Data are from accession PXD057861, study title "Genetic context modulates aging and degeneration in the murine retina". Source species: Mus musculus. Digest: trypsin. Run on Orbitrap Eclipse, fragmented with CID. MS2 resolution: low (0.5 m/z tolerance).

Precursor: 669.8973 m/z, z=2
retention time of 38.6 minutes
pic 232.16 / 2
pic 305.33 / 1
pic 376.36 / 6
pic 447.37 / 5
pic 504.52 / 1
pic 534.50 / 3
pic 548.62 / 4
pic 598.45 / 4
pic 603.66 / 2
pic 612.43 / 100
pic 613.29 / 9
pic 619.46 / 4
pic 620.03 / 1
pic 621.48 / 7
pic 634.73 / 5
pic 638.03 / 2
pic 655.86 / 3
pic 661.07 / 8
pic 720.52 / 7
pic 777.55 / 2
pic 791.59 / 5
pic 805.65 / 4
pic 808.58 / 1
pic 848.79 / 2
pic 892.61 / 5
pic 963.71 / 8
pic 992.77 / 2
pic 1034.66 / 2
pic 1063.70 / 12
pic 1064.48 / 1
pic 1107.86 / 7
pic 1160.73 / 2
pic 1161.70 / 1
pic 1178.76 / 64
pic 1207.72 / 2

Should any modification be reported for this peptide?
Yes. To report: a TMTpro tag on the N-terminus and a TMTpro tag on K7.

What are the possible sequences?
(tmtpro)-AASGEAK(tmtpro)P
Match confidence: 99%

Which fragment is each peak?
376.36 → b1
447.37 → b2
534.50 → b3
548.62 → y2
612.43 → b7(2+)
619.46 → y3
661.07 → precursor-18(2+)
720.52 → b5
791.59 → b6
805.65 → y5
892.61 → y6
963.71 → y7

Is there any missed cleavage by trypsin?
None.

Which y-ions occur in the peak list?
y2, y3, y5, y6 and y7.

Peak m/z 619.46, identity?
The peak at m/z 619.46 is y3: the last 3 residues (AKP), charge 1+.

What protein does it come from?
Histone H1.2 (H1-2, P15864), residues 111 to 118 (other genes whose proteins hold it: 4).